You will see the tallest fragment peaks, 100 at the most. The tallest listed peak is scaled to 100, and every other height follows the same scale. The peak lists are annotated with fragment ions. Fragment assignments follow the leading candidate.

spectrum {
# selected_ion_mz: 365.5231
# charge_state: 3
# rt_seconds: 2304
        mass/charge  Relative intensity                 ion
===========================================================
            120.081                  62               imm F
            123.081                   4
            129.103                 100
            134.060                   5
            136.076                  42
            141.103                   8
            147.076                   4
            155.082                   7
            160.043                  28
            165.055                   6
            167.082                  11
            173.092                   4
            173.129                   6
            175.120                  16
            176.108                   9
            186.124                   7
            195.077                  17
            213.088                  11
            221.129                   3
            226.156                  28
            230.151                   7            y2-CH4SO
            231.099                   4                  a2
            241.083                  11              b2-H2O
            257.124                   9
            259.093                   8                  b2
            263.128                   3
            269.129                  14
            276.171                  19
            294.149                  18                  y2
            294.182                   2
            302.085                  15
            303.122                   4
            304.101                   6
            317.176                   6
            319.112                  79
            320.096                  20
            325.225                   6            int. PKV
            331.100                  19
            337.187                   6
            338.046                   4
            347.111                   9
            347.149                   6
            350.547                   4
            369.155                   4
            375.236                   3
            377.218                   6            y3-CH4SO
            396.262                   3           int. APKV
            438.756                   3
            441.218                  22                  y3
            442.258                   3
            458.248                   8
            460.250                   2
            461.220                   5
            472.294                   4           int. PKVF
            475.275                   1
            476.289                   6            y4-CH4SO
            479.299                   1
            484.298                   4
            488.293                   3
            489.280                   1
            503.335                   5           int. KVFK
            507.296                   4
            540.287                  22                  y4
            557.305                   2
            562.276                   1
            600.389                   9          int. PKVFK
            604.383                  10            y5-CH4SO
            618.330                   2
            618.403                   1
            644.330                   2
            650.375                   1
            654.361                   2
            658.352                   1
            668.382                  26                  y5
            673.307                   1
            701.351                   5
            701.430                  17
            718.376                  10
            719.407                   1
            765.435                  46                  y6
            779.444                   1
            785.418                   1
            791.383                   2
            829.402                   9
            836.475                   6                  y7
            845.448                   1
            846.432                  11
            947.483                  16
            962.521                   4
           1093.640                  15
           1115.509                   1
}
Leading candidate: EEAPKVFKM[+15.9949]
P(correct): 0.99
Modifications: oxidation on M9; Molecular formula: C49H79N11O15S; Precursor error: -0.3 ppm; Bond coverage: 6 of 8; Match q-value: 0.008

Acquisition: The origin of the sample is Homo sapiens. Sample details: material: lung tumor tissue; clinical group: non-small cell lung carcinoma; extract: MHC class I immunoprecipitation (W6/32), eluted peptides. Enzyme field: none; sample not digested. The experiment used orbitrap as its mass spectrometer.